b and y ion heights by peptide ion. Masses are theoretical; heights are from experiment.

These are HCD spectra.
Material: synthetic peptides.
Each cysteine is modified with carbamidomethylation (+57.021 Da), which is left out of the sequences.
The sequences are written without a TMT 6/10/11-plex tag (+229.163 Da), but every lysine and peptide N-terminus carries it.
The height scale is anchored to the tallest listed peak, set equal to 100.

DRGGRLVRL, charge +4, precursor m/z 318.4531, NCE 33
132.102[9] <y(1)>
194.139[2] <y(3)++>
250.681[2] <y(4)++>
251.153[16] <b(2)++>
257.819[34] <b(5)+++>
288.203[38] <y(2)>
295.514[7] <b(6)+++>
308.174[24] <b(4)++>
309.538[44] <y(8)+++>
345.197[73] <b(1)>
357.243[13] <y(6)++>
380.570[12] <b(8)+++>
385.753[58] <y(7)++>
387.271[100] <y(3)>
492.301[15] <b(7)++>
500.355[29] <y(4)>
501.298[2] <b(2)>
615.341[4] <b(4)>

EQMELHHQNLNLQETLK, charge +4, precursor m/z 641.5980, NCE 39
245.184[3] <y(2)++>
359.213[6] <b(1)>
376.276[100] <y(1)>
421.543[3] <b(8)+++>
459.557[23] <b(9)+++>
487.271[12] <b(2)>
489.360[51] <y(2)>
497.252[6] <b(10)+++>
499.252[12] <b(6)++>
535.266[13] <b(11)+++>
567.782[20] <b(7)++>
572.961[7] <b(12)+++>
590.407[49] <y(3)>
618.312[11] <b(3)>
631.811[27] <b(8)++>
688.833[50] <b(9)++>
719.450[36] <y(4)>
745.375[22] <b(10)++>
747.354[26] <b(4)>
802.396[52] <b(11)++>
847.509[5] <y(5)>
858.938[13] <b(12)++>
860.439[26] <b(5)>
922.967[2] <b(13)++>
997.497[24] <b(6)>
1134.556[4] <b(7)>

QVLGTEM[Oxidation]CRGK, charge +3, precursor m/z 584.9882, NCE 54
295.203[8] <y(3)++>
358.229[100] <b(1)>
375.218[4] <y(4)++>
376.276[12] <y(1)>
433.297[47] <y(2)>
457.297[53] <b(2)>
570.381[17] <b(3)>
589.398[2] <y(3)>
592.292[2] <y(8)++>
627.403[16] <b(4)>
728.450[7] <b(5)>
857.493[3] <b(6)>

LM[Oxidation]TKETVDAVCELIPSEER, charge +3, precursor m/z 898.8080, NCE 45
175.119[100] <y(1)>
304.162[76] <y(2)>
343.254[52] <b(1)>
433.204[6] <y(3)>
474.801[4] <b(4)++>
490.290[4] <b(2)>
520.236[11] <y(4)>
539.323[5] <b(5)++>
589.846[5] <b(6)++>
617.289[98] <y(5)>
696.894[27] <b(8)++>
730.373[20] <y(6)>
732.413[12] <b(9)++>
781.947[4] <b(10)++>
843.457[31] <y(7)>
972.500[14] <y(8)>
1052.543[5] <y(16)++>
1132.530[24] <y(9)>
1231.599[10] <y(10)>
1302.636[40] <y(11)>
1417.663[8] <y(12)>
1516.731[4] <y(13)>
1617.779[5] <y(14)>